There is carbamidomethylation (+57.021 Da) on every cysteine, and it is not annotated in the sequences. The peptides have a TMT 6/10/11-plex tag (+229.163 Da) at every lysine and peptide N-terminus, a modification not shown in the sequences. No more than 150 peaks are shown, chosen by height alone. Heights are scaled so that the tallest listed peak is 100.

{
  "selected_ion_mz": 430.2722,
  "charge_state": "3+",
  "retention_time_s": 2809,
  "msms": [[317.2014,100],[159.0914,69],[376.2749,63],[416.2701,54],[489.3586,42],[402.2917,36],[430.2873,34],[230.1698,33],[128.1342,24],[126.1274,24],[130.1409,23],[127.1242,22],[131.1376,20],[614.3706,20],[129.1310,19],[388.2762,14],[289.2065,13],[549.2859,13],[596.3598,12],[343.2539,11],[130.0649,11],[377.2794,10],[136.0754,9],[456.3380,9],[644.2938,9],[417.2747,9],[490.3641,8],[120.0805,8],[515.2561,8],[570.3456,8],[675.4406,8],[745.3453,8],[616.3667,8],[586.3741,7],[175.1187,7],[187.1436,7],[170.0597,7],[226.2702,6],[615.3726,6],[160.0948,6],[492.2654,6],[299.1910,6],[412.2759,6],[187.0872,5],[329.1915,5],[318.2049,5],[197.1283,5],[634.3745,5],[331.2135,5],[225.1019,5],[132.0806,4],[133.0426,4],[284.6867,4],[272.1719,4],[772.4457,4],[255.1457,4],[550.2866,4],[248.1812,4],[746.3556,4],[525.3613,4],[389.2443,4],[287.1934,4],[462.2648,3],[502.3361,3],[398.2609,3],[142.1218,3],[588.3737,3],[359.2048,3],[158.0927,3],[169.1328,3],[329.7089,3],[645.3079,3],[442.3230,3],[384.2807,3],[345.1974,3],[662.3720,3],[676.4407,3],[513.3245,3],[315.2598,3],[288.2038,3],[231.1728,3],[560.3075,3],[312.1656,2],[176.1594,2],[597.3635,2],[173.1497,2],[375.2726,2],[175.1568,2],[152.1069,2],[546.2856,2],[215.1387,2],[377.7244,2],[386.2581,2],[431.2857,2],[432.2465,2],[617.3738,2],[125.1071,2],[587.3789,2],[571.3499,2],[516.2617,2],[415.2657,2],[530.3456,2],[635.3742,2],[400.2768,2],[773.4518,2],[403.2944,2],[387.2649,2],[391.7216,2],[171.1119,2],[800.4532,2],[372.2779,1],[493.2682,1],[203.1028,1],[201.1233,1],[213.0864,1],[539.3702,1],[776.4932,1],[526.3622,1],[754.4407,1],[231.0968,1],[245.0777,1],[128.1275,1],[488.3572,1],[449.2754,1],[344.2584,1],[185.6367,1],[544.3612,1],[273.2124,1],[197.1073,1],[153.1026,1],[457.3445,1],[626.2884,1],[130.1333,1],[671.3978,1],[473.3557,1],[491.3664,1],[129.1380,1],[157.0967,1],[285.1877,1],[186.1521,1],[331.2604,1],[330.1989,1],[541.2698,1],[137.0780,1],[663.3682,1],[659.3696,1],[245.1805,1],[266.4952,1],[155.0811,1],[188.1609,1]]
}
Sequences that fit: {"SVPTWLK": "98%"}
Molecular formula: C56[13C]8H103N11[15N]2O14; Theoretical neutral mass: 1287.7957 Da; Precursor error: -0.7 ppm; Protein match: Small ribosomal subunit protein uS15 (RPS13, P62277); Order not shown by the fragments: none
Identified fragments: y1 = 376.27, y2 = 489.36, y2++ = 245.18, y3 = 675.44, y4 = 776.49, b1 = 317.20, b2 = 416.27, b3 = 513.32, b4 = 614.37, b5 = 800.45, y3-NH3++ = 329.71, b2-H2O = 398.26, b4-H2O = 596.36, a1 = 289.21, a2 = 388.28, a4 = 586.37, int(VP-CO) = 169.13, int(VP) = 197.13, Imm-W = 159.09, whole tag = 230.17, reporter = 126.13, reporter = 127.12, reporter = 128.13, reporter = 128.13, reporter = 129.13, reporter = 129.14, reporter = 130.13, reporter = 130.14, reporter = 131.14, Imm-W iso1 = 160.09, whole tag iso1 = 231.17, b1 iso1 = 318.20, y1 iso1 = 377.28, b2 iso1 = 417.27, y2 iso1 = 490.36, y2 iso2 = 491.37, a4 iso1 = 587.38, b4-H2O iso1 = 597.36, b4 iso1 = 615.37, y3 iso1 = 676.44

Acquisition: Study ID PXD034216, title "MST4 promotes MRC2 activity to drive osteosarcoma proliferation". Source species: Homo sapiens. The sample: strain: SaOS-2; material: osteosarcoma cells; tmt mix: MST4 overexpression and empty vector control, three replicates each. The protease here was trypsin. Spectra were recorded on Orbitrap Fusion using HCD fragmentation.